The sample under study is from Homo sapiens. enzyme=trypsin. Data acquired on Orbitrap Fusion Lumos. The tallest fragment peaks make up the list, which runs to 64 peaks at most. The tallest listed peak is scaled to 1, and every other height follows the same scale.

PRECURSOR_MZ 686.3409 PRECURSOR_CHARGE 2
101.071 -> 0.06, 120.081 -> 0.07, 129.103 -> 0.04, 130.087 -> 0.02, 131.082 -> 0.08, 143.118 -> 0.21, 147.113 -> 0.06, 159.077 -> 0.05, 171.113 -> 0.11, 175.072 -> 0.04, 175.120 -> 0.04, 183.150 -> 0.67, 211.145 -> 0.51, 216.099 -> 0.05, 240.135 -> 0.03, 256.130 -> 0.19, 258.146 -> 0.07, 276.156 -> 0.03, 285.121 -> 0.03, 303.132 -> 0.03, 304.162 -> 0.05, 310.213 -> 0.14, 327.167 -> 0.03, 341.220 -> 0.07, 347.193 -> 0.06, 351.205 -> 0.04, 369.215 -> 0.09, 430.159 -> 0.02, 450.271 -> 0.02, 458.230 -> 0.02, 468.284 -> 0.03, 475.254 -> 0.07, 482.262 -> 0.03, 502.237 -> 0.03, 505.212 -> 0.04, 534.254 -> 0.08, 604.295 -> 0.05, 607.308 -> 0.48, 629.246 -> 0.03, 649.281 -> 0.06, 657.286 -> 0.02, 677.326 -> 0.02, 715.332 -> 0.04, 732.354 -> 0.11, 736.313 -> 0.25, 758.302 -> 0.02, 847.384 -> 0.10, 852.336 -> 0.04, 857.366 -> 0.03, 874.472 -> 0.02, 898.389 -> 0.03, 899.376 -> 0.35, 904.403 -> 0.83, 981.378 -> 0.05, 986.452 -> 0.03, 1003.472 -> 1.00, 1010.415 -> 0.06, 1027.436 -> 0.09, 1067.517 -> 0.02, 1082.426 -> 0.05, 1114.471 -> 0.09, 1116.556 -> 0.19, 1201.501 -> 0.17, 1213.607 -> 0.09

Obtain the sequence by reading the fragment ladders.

Precursor record: m/z 686.3409 | charge 2+ | neutral mass 1370.667 Da.

y ladder, starting at 19.018 for water plus a proton, read from the C-terminus:
y1 147.113: +128.095 = K
y2 276.156: +129.043 = E
y3 347.193: +71.037 = A
y4 475.254: +128.061 = Q
y5 604.295: +129.041 = E
y6 732.354: +128.059 = Q
y7 847.384: +115.030 = D
y8 904.403: +57.019 = G
y9 1003.472: +99.069 = V
y10 1116.556: +113.084 = L/I
y11 1213.607: +97.051 = P
Last y ion to MH+: 158.07 = a gap that fits A + S, or G + T (order open)

b series (read from the N-terminus; start 1.007, a proton):
b2 159.077: +158.070 = a gap that fits A + S, or G + T (order open)
b3 256.130: +97.053 = P
b4 369.215: +113.085 = L/I
b5 468.284: +99.069 = V

Putting the steps together: {158.070}PLVGDQEQAEK. This is not a full sequence. Each L may be isoleucine.

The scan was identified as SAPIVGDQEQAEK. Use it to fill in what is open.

- SA: calculated 158.069, observed 158.070
The whole peptide comes to 1370.668 Da, against 1370.667 measured.

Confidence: near certain
Annotation:
- y9, 1003.472
- y8, 904.403
- int. PI-28, 183.150
- int. PI, 211.145
- y11(2+), 607.308
- y10, 1116.556
- b3, 256.130
- int. PIV, 310.213
- y6, 732.354
- y7, 847.384
- b4, 369.215
- y11, 1213.607
- a2, 131.082
- y2-18, 258.146
- y4, 475.254
- a4, 341.220
- y3, 347.193
- immonium Q, 101.071
- y1, 147.113
- y5, 604.295
- b2, 159.077
- y1-18, 129.103
- y6-17, 715.332
- b4-18, 351.205
- y9(2+), 502.237
- int. PIVGD, 482.262
- y2, 276.156
- y9-17, 986.452
- b5, 468.284
- y4-17, 458.230
- y1-17, 130.087
- b5-18, 450.271
- int. GDQE, 430.159